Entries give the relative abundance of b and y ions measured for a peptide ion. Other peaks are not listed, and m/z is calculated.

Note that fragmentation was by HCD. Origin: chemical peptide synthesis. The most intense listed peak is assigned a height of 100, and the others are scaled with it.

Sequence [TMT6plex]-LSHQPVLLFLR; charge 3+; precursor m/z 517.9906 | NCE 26
moz = 175.119 I = 3 ann = y_1
moz = 284.176 I = 8 ann = b_3^2
moz = 288.203 I = 1 ann = y_2
moz = 348.206 I = 100 ann = b_4^2
moz = 396.732 I = 6 ann = b_5^2
moz = 429.284 I = 34 ann = y_7^2
moz = 430.286 I = 6 ann = b_2
moz = 435.271 I = 8 ann = y_3
moz = 446.266 I = 16 ann = b_6^2
moz = 493.313 I = 1 ann = y_8^2
moz = 502.808 I = 6 ann = b_7^2
moz = 548.355 I = 13 ann = y_4
moz = 559.350 I = 3 ann = b_8^2
moz = 567.345 I = 46 ann = b_3
moz = 632.884 I = 1 ann = b_9^2
moz = 661.440 I = 28 ann = y_5
moz = 695.404 I = 28 ann = b_4
moz = 760.508 I = 7 ann = y_6
moz = 857.561 I = 75 ann = y_7
moz = 985.619 I = 1 ann = y_8

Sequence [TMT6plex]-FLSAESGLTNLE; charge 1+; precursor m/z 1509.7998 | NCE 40
moz = 261.145 I = 1 ann = y_2
moz = 377.239 I = 100 ann = b_1
moz = 490.323 I = 51 ann = b_2
moz = 577.355 I = 57 ann = b_3
moz = 648.392 I = 24 ann = b_4
moz = 777.434 I = 28 ann = b_5
moz = 864.466 I = 14 ann = b_6
moz = 921.488 I = 15 ann = b_7
moz = 1034.572 I = 3 ann = b_8

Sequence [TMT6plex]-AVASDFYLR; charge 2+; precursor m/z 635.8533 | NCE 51
moz = 175.119 I = 100 ann = y_1
moz = 288.203 I = 11 ann = y_2
moz = 301.207 I = 75 ann = b_1
moz = 400.276 I = 45 ann = b_2
moz = 451.266 I = 4 ann = y_3
moz = 471.313 I = 25 ann = b_3
moz = 558.345 I = 13 ann = b_4
moz = 598.335 I = 21 ann = y_4
moz = 673.372 I = 84 ann = b_5
moz = 820.440 I = 3 ann = b_6
moz = 871.431 I = 2 ann = y_7

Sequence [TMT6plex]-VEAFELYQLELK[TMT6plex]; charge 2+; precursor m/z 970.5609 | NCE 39
moz = 329.239 I = 70 ann = b_1
moz = 376.276 I = 100 ann = y_1
moz = 458.281 I = 98 ann = b_2
moz = 489.360 I = 74 ann = y_2
moz = 529.318 I = 64 ann = b_3
moz = 618.402 I = 43 ann = y_3
moz = 676.387 I = 44 ann = b_4
moz = 731.486 I = 32 ann = y_4
moz = 805.429 I = 86 ann = b_5
moz = 806.445 I = 36 ann = y_11^2
moz = 859.545 I = 17 ann = y_5
moz = 918.513 I = 52 ann = b_6
moz = 1022.608 I = 18 ann = y_6
moz = 1081.577 I = 22 ann = b_7
moz = 1135.692 I = 8 ann = y_7
moz = 1209.635 I = 15 ann = b_8
moz = 1264.735 I = 4 ann = y_8
moz = 1322.719 I = 5 ann = b_9
moz = 1411.803 I = 3 ann = y_9
moz = 1451.762 I = 4 ann = b_10
moz = 1482.841 I = 2 ann = y_10
moz = 1564.846 I = 1 ann = b_11
moz = 1611.883 I = 1 ann = y_11

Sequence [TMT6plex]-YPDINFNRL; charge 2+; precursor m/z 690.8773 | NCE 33
moz = 288.203 I = 4 ann = y_2
moz = 393.234 I = 100 ann = b_1
moz = 402.246 I = 3 ann = y_3
moz = 494.764 I = 4 ann = y_8^2
moz = 549.314 I = 3 ann = y_4
moz = 605.313 I = 76 ann = b_3
moz = 625.330 I = 22 ann = b_8^2
moz = 663.357 I = 15 ann = y_5
moz = 718.397 I = 12 ann = b_4
moz = 776.441 I = 62 ann = y_6
moz = 832.440 I = 18 ann = b_5
moz = 891.468 I = 3 ann = y_7
moz = 979.509 I = 4 ann = b_6
moz = 988.521 I = 65 ann = y_8
moz = 1093.552 I = 3 ann = b_7

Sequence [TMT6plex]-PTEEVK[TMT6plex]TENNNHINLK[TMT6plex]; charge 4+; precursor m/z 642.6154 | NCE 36
moz = 376.276 I = 31 ann = y_1
moz = 427.276 I = 10 ann = y_5^2
moz = 428.271 I = 3 ann = b_2
moz = 484.298 I = 3 ann = y_6^2
moz = 489.360 I = 22 ann = y_2
moz = 557.313 I = 5 ann = b_3
moz = 571.845 I = 21 ann = b_6^2
moz = 598.341 I = 4 ann = y_8^2
moz = 603.403 I = 99 ann = y_3
moz = 617.992 I = 27 ann = b_12^3
moz = 622.369 I = 6 ann = b_7^2
moz = 655.686 I = 8 ann = b_13^3
moz = 686.356 I = 9 ann = b_4
moz = 686.890 I = 17 ann = b_8^2
moz = 693.701 I = 6 ann = b_14^3
moz = 713.386 I = 3 ann = y_10^2
moz = 716.487 I = 43 ann = y_4
moz = 731.395 I = 4 ann = b_15^3
moz = 743.911 I = 13 ann = b_9^2
moz = 785.424 I = 4 ann = b_5
moz = 800.933 I = 31 ann = b_10^2
moz = 853.546 I = 4 ann = y_5
moz = 857.954 I = 100 ann = b_11^2
moz = 926.484 I = 10 ann = b_12^2
moz = 967.589 I = 1 ann = y_6

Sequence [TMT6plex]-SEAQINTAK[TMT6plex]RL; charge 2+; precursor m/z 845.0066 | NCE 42
moz = 288.203 I = 11 ann = y_2
moz = 317.202 I = 54 ann = b_1
moz = 446.245 I = 100 ann = b_2
moz = 466.298 I = 2 ann = y_6^2
moz = 517.282 I = 54 ann = b_3
moz = 586.869 I = 4 ann = y_8^2
moz = 622.388 I = 7 ann = y_9^2
moz = 645.341 I = 88 ann = b_4
moz = 645.461 I = 7 ann = y_3
moz = 686.909 I = 4 ann = y_10^2
moz = 701.409 I = 14 ann = b_9^2
moz = 716.498 I = 9 ann = y_4
moz = 758.425 I = 46 ann = b_5
moz = 779.459 I = 16 ann = b_10^2
moz = 817.546 I = 11 ann = y_5
moz = 872.468 I = 23 ann = b_6
moz = 931.589 I = 27 ann = y_6
moz = 973.515 I = 11 ann = b_7
moz = 1172.731 I = 11 ann = y_8
moz = 1243.768 I = 23 ann = y_9
moz = 1372.811 I = 11 ann = y_10
moz = 1401.810 I = 11 ann = b_9

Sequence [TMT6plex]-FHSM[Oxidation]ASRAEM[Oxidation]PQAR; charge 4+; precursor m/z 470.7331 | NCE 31
moz = 175.119 I = 25 ann = y_1
moz = 236.137 I = 23 ann = y_4^2
moz = 246.156 I = 13 ann = y_2
moz = 257.652 I = 89 ann = b_2^2
moz = 301.168 I = 58 ann = b_3^2
moz = 354.850 I = 4 ann = b_7^3
moz = 374.215 I = 11 ann = y_3
moz = 374.686 I = 13 ann = b_4^2
moz = 377.239 I = 72 ann = b_1
moz = 378.529 I = 2 ann = b_8^3
moz = 410.205 I = 4 ann = b_5^2
moz = 421.543 I = 19 ann = b_9^3
moz = 453.721 I = 2 ann = b_6^2
moz = 456.212 I = 11 ann = y_12^3
moz = 487.745 I = 6 ann = y_8^2
moz = 501.898 I = 4 ann = y_13^3
moz = 514.298 I = 94 ann = b_2
moz = 531.261 I = 23 ann = y_9^2
moz = 531.771 I = 13 ann = b_7^2
moz = 545.592 I = 4 ann = b_12^3
moz = 566.780 I = 100 ann = y_10^2
moz = 567.290 I = 53 ann = b_8^2
moz = 601.330 I = 9 ann = b_3
moz = 618.303 I = 9 ann = y_5
moz = 631.811 I = 21 ann = b_9^2
moz = 640.298 I = 21 ann = y_11^2
moz = 683.814 I = 17 ann = y_12^2
moz = 705.329 I = 15 ann = b_10^2
moz = 747.345 I = 2 ann = y_6
moz = 818.383 I = 4 ann = y_7

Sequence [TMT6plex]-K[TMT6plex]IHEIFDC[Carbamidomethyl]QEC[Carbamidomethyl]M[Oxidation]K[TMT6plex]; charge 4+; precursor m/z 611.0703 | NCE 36
moz = 262.159 I = 3 ann = y_2^2
moz = 279.862 I = 1 ann = b_3^3
moz = 294.218 I = 1 ann = b_1^2
moz = 322.876 I = 8 ann = b_4^3
moz = 342.175 I = 11 ann = y_3^2
moz = 350.760 I = 2 ann = b_2^2
moz = 360.571 I = 6 ann = b_5^3
moz = 376.276 I = 42 ann = y_1
moz = 409.594 I = 3 ann = b_6^3
moz = 419.289 I = 19 ann = b_3^2
moz = 447.936 I = 24 ann = b_7^3
moz = 483.810 I = 72 ann = b_4^2
moz = 501.279 I = 5 ann = b_8^3
moz = 523.311 I = 25 ann = y_2
moz = 540.352 I = 51 ann = b_5^2
moz = 543.966 I = 2 ann = b_9^3
moz = 586.980 I = 2 ann = b_10^3
moz = 587.428 I = 4 ann = b_1
moz = 613.887 I = 26 ann = b_6^2
moz = 671.400 I = 100 ann = b_7^2
moz = 683.342 I = 24 ann = y_3
moz = 700.512 I = 3 ann = b_2
moz = 751.416 I = 16 ann = b_8^2
moz = 812.384 I = 9 ann = y_4
moz = 815.445 I = 11 ann = b_9^2
moz = 837.571 I = 1 ann = b_3
moz = 879.966 I = 7 ann = b_10^2
moz = 966.614 I = 2 ann = b_4
moz = 1079.698 I = 2 ann = b_5
moz = 1341.793 I = 2 ann = b_7

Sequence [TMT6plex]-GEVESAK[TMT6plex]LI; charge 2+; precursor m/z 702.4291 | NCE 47
moz = 287.192 I = 28 ann = b_1
moz = 416.234 I = 100 ann = b_2
moz = 515.303 I = 35 ann = b_3
moz = 580.340 I = 7 ann = b_7^2
moz = 602.444 I = 12 ann = y_3
moz = 644.345 I = 50 ann = b_4
moz = 673.481 I = 7 ann = y_4
moz = 731.377 I = 37 ann = b_5
moz = 760.513 I = 7 ann = y_5
moz = 802.414 I = 18 ann = b_6
moz = 889.556 I = 4 ann = y_6
moz = 988.624 I = 1 ann = y_7
moz = 1117.667 I = 2 ann = y_8

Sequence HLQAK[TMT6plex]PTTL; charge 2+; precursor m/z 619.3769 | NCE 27
moz = 251.150 I = 100 ann = b_2
moz = 379.209 I = 14 ann = b_3
moz = 404.256 I = 60 ann = b_5^2
moz = 431.250 I = 28 ann = y_4
moz = 450.246 I = 14 ann = b_4
moz = 494.305 I = 4 ann = y_7^2
moz = 503.306 I = 9 ann = b_7^2
moz = 550.847 I = 8 ann = y_8^2
moz = 553.830 I = 8 ann = b_8^2
moz = 788.508 I = 13 ann = y_5
moz = 807.504 I = 23 ann = b_5
moz = 859.545 I = 24 ann = y_6
moz = 987.604 I = 59 ann = y_7
moz = 1100.688 I = 13 ann = y_8

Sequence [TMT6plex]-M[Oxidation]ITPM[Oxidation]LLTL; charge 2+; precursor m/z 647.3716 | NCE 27
moz = 132.102 I = 3 ann = y_1
moz = 233.150 I = 60 ann = y_2
moz = 346.234 I = 7 ann = y_3
moz = 490.290 I = 8 ann = b_2
moz = 591.337 I = 60 ann = b_3
moz = 606.353 I = 27 ann = y_5
moz = 835.426 I = 100 ann = b_5
moz = 948.510 I = 77 ann = b_6
moz = 1061.594 I = 32 ann = b_7